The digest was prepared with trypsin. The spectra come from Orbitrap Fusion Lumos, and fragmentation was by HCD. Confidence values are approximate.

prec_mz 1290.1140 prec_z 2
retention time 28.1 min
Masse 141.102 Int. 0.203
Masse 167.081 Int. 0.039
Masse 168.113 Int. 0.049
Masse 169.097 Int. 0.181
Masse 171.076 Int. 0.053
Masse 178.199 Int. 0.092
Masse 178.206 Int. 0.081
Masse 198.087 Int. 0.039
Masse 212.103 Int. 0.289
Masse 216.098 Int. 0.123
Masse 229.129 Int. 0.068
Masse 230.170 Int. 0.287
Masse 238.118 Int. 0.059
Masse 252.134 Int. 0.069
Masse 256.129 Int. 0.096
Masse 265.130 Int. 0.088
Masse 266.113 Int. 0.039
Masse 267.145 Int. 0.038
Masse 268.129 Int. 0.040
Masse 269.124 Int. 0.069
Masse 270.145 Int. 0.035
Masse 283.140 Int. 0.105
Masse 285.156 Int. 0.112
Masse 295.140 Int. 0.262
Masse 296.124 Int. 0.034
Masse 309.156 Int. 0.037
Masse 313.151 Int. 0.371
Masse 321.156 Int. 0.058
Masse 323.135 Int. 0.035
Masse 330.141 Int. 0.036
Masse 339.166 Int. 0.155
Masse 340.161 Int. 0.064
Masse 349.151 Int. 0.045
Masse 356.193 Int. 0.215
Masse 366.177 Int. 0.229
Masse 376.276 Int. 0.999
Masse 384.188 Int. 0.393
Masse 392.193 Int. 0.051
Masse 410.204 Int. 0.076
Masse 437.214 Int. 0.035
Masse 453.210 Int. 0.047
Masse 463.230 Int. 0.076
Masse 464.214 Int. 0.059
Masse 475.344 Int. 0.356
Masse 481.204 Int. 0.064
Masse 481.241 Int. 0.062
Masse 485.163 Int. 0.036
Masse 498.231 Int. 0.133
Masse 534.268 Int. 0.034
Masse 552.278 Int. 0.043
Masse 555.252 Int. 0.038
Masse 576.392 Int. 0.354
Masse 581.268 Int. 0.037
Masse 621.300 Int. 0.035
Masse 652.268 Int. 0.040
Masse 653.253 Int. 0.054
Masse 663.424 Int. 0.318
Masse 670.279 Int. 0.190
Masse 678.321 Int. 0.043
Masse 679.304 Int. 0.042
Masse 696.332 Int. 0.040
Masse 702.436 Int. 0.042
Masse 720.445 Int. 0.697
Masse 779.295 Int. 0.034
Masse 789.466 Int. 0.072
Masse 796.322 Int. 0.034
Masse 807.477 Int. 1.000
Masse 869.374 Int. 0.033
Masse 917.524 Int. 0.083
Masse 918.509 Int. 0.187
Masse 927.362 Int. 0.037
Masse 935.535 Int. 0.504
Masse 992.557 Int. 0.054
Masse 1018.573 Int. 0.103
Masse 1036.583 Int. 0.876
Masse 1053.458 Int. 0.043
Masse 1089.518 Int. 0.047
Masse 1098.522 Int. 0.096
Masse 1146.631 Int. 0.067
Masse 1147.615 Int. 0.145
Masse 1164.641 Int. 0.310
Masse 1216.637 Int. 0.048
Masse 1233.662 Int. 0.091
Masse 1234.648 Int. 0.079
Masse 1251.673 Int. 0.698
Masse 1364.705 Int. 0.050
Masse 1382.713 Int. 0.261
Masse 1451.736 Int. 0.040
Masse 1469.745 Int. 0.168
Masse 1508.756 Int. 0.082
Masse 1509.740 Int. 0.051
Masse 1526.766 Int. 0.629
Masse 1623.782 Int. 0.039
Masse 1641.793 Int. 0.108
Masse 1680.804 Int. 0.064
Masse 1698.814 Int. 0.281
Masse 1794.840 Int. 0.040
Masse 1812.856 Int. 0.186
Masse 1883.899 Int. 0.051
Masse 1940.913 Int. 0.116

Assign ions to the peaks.
y_1 376.276
y_2 475.344
y_3 576.392
y_4 663.424
y_5 720.445
y_6 807.477
y_7 935.535
y_8 1036.583
y_9 1164.641
y_10 1251.673
y_11 1382.713
y_12 1469.745
y_13 1526.766
y_14 1641.793
y_15 1698.814
y_16 1812.856
y_17 1883.899
y_18 1940.913
y_21^2 1098.522
b_2 169.097
b_3 283.140
b_4 384.188
b_5 481.241
b_6 552.278
b_8 696.332
b_12 1053.458
y_5-H2O 702.436
y_6-H2O 789.466
y_7-H2O 917.524
y_7-NH3 918.509
y_8-H2O 1018.573
y_9-H2O 1146.631
y_9-NH3 1147.615
y_10-H2O 1233.662
y_10-NH3 1234.648
y_11-H2O 1364.705
y_12-H2O 1451.736
y_13-H2O 1508.756
y_13-NH3 1509.740
y_14-H2O 1623.782
y_15-H2O 1680.804
y_16-H2O 1794.840
y_21-H2O^2 1089.518
b_3-H2O 265.130
b_3-NH3 266.113
b_4-H2O 366.177
b_5-H2O 463.230
b_5-NH3 464.214
b_6-H2O 534.268
b_7-H2O 621.300
b_8-H2O 678.321
b_8-NH3 679.304
a_2 141.102
a_4 356.193
int(NT-H2O) 198.087
int(PN) 212.103
int(NT) 216.098
int(PAS-H2O) 238.118
int(TPA-H2O) 252.134
int(PAS) 256.129
int(TPA) 270.145
int(PNT-H2O) 295.140
int(PNT) 313.151
int(SGAN) 330.141
int(PNTP) 410.204
int(PASGAN) 498.231
cleaved tag 230.170

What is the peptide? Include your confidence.
1) APNTPASGANGDGSMSQTQSGSTVK(tmt) (confident, 99%)

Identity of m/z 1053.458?
The identity of the m/z 1053.458 peak is b_12: the first 12 residues (APNTPASGANGD), charge 1+.

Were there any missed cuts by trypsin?
None present.

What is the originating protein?
Protease 1 (P15636, Achromobacter lyticus), residues 287 to 311.

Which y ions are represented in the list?
y1, y2, y3, y4, y5, y6, y7, y8, y9, y10, y11, y12, y13, y14, y15, y16, y17, y18 and y21.